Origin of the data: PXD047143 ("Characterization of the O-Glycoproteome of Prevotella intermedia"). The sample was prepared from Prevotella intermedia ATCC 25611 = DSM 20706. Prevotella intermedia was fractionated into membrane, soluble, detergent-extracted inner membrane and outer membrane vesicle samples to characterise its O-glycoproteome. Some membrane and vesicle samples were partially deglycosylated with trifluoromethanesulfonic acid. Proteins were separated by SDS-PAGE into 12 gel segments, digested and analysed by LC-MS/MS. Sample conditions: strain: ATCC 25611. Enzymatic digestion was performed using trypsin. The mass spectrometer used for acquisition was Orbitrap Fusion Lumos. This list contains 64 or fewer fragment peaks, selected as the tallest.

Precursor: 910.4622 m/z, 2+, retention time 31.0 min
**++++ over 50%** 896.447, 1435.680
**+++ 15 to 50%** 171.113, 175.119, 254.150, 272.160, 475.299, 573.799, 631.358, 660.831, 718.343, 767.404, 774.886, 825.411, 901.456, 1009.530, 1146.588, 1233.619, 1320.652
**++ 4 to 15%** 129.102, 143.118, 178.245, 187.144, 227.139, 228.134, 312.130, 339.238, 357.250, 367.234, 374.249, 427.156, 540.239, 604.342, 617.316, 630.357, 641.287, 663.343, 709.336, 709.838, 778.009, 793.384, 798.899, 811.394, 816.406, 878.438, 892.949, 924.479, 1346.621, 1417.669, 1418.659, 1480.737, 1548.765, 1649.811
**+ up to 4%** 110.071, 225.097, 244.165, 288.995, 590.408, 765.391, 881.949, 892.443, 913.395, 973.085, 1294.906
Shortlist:
* GITIN(+0.98)SSHIEYETAKR: 99%
Mods: deamidation on N5
Matched intensity: 84%
Backbone bonds with an ion: 14 of 15
Taxon: Prevotella intermedia
Measured neutral mass: 1818.910 Da
Peak annotations: 110.071 is immonium H | 143.118 is a2 | 171.113 is b2 | 175.119 is y1 | 225.097 is int(SH) | 244.165 is a3 | 254.150 is b3-H2O | 272.160 is b3 | 312.130 is int(SSH) | 367.234 is b4-H2O | 374.249 is y3 | 427.156 is int(N(+0.98)SSH) | 475.299 is y4 | 573.799 is y9++ | 604.342 is y5 | 617.316 is y10++ | 660.831 is y11++ | 709.336 is y12-H2O++ | 709.838 is y12-H2O++ isotope | 718.343 is y12++ | 767.404 is y6 | 774.886 is y13++ | 793.384 is b8-H2O | 811.394 is b8 | 816.406 is y14-H2O++ | 825.411 is y14++ | 878.438 is y7-H2O | 881.949 is y15++ | 896.447 is y7 | 901.456 is precursor-H2O++ | 924.479 is b9 | 1009.530 is y8 | 1146.588 is y9 | 1233.619 is y10 | 1320.652 is y11 | 1417.669 is y12-H2O | 1418.659 is y12-NH3 | 1435.680 is y12 | 1548.765 is y13 | 1649.811 is y14